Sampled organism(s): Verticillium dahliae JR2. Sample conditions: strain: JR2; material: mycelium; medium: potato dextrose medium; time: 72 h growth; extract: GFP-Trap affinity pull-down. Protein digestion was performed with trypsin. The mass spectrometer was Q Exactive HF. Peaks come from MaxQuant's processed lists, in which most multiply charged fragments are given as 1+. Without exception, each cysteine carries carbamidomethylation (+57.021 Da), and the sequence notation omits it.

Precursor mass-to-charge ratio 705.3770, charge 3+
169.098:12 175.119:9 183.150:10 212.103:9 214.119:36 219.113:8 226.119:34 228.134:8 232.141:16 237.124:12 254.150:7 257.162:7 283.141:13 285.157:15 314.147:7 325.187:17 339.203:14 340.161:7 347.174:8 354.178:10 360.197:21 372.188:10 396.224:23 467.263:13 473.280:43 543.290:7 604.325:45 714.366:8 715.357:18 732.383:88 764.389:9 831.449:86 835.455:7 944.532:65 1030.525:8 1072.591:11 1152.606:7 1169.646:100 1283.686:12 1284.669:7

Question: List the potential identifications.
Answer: AAAASIFAQNPQLVQMIQGR
How sure: near certain, 99%
Other candidates: none in contention

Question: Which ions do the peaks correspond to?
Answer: {"1169.646": "y10", "732.383": "y6", "944.532": "y8", "604.325": "y5", "473.280": "y4", "214.119": "b3", "226.119": "internal-PQ", "360.197": "y3", "715.357": "y6-NH3", "232.141": "y2", "285.157": "b4", "339.203": "internal-PQL", "467.263": "b6-H2O", "1283.686": "b13", "1072.591": "y9", "372.188": "b5", "354.178": "b5-H2O", "212.103": "internal-NP", "175.119": "y1", "219.113": "internal-FA", "228.134": "internal-VQ", "347.174": "internal-FAQ", "340.161": "internal-QNP", "314.147": "internal-AQN", "257.162": "a4"}